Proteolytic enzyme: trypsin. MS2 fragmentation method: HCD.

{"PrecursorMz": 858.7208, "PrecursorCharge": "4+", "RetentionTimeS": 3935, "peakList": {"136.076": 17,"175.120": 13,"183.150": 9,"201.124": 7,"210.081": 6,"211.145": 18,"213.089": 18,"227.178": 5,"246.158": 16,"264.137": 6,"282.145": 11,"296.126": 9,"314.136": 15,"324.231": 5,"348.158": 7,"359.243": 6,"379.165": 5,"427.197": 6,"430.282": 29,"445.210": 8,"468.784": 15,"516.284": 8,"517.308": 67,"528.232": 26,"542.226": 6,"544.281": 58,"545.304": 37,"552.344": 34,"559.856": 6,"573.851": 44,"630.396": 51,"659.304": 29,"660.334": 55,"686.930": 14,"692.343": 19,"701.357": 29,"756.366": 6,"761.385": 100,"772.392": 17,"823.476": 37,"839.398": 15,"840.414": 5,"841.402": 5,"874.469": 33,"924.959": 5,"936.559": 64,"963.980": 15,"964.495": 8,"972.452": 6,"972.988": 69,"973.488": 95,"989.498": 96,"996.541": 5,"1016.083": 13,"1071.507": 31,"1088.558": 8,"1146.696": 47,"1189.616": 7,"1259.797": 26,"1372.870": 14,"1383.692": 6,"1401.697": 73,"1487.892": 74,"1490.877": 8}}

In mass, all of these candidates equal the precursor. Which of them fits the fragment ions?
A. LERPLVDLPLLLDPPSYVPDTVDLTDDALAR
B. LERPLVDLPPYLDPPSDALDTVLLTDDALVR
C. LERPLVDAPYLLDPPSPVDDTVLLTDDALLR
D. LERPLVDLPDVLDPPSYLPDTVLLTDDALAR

A (LERPLVDLPLLLDPPSYVPDTVDLTDDALAR).

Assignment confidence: secure, 99%
Peaks accounted for: y1 175.12 | y2 246.16 | y3 359.24 | y4 430.28 | y5 545.30 | y6 660.33 | y7 761.39 | y8 874.47 | y9 989.50 | y10 1088.56 | y11 1189.62 | y13 1401.70 | y13++ 701.36 | y18++ 972.99 | b7 823.48 | b8 936.56 | b8++ 468.78 | b9++ 517.31 | b10 1146.70 | b10++ 573.85 | b11 1259.80 | b11++ 630.40 | b12 1372.87 | b12++ 686.93 | b13 1487.89 | b18++ 1016.08 | y13-H2O 1383.69 | y13-H2O++ 692.34 | y18-H2O++ 963.98 | PL-CO internal 183.15 | TV internal 201.12 | PL internal 211.15 | DP internal 213.09 | LL internal 227.18 | PPS-H2O internal 264.14 | PPS internal 282.15 | PDT-H2O internal 296.13 | PDT internal 314.14 | LPL internal 324.23 | PSY internal 348.16 | PPSY internal 445.21 | PDTVD internal 528.23 | PPSYV internal 544.28 | PLLLD internal 552.34 | imm Y 136.08 | y18++ M+1 973.49